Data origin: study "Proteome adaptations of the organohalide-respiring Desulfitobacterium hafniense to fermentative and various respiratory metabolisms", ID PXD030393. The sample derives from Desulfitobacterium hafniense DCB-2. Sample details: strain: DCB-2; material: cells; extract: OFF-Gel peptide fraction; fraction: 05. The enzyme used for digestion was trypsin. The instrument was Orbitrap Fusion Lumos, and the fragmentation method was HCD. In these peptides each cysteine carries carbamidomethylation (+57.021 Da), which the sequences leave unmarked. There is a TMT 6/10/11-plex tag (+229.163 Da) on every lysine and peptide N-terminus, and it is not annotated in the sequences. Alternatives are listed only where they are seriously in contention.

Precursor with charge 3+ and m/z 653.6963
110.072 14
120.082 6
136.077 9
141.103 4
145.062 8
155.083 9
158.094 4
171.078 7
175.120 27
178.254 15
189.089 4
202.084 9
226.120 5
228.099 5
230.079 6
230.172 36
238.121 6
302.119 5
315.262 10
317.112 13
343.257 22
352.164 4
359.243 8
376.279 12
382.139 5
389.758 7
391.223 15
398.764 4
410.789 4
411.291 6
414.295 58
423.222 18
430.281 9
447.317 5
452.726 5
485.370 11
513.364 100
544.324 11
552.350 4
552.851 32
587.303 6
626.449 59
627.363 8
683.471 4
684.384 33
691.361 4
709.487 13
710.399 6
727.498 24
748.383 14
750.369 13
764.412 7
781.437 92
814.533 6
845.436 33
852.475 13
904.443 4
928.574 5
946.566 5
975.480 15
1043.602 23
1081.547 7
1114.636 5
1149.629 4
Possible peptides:
- IAVLTSGGDAPGM(ox)NAAIR	99%
Formula: C80[13C]4H144N23[15N]O27S | Explained intensity: 78% | Protein match: ATP-dependent 6-phosphofructokinase (pfkA, B8FYU5) | Organism: Desulfitobacterium hafniense | Stretches of unproven order: A16-I17
Assigned peaks: 145.062: SG internal, 155.083: PG internal, 158.094: y1-NH3, 171.078: TS-H2O internal, 175.120: y1, 189.089: TS internal, 202.084: SGG internal, 226.120: APG internal, 230.079: GGD internal, 230.172: whole tag, 302.119: PGM(ox) internal, 315.262: a1, 317.112: SGGD internal, 343.257: b1, 359.243: y3, 391.223: y8-CH4SO++, 414.295: b2, 423.222: y8++, 430.281: y4, 485.370: a3, 513.364: b3, 544.324: y5, 626.449: b4, 627.363: y6-CH4SO, 684.384: y7-CH4SO, 691.361: y6, 709.487: b5-H2O, 727.498: b5, 748.383: y7, 781.437: y8-CH4SO, 814.533: b6, 845.436: y8, 852.475: y9-CH4SO, 928.574: b8, 1043.602: b9, 1081.547: y12-CH4SO, 1114.636: b10